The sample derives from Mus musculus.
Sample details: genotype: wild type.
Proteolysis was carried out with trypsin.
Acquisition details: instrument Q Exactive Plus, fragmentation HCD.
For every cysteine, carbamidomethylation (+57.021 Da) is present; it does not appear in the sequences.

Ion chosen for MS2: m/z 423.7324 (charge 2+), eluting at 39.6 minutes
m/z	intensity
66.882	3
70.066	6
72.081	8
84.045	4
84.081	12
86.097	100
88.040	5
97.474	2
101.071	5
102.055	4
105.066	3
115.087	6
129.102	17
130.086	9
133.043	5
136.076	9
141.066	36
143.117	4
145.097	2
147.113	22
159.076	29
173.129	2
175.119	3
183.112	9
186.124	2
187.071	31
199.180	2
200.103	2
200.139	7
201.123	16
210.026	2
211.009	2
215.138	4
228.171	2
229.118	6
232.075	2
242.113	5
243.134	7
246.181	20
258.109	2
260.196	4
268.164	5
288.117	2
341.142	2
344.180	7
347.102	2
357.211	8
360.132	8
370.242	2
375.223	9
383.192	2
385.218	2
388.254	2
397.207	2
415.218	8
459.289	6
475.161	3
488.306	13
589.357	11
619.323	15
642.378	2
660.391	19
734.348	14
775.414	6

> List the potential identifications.
AN[+0.9840]ATIEVK (firm, 99%)

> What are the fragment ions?
y1 +K 147.113, y2 +V 246.181, y3 +E 375.223, y4 +I 488.306, y5 +T 589.357, y6 +A 660.391, y7 +N[+0.9840] 775.414, b2 +AN[+0.9840] 187.071, b3 +A 258.109, y1-H2O 129.102, y1-NH3 130.086, y2-H2O 228.171, y3-H2O 357.211, y6-H2O 642.378, b4-H2O 341.142, a2 159.076, parent-NH3^2+ 415.218, int. EV-CO 201.123, int. TI 215.138, int. EV 229.118, int. IE 243.134, int. N[+0.9840]AT 288.117, int. TIE 344.180, immonium V 72.081, immonium E-H2O 84.045, immonium K-NH3 84.081, immonium L/I 86.097, immonium E 102.055